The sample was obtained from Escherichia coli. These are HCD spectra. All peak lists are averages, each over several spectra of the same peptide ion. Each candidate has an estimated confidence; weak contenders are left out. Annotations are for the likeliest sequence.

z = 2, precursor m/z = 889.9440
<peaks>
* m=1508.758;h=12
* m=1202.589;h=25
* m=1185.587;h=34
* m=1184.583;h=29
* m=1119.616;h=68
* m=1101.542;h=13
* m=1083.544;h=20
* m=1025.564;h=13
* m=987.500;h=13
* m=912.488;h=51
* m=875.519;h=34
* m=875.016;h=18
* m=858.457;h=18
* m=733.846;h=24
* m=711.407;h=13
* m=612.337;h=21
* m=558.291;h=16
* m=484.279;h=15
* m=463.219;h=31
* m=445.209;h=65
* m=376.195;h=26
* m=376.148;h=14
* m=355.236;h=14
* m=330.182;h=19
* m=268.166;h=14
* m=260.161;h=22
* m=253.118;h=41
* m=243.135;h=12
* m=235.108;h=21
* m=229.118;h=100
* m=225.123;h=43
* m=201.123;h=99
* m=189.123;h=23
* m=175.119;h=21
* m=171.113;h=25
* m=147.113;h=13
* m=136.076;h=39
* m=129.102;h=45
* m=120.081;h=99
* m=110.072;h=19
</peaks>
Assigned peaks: 120.081 is immonium F, 201.123 is a2, 229.118 is b2, 376.195 is b3, 445.209 is b4-H2O, 463.219 is b4, 558.291 is b5-H2O, 1185.587 is y10-H2O
Candidate: DIFSLTNEEVQELAK(+43.01)
Probability: 60%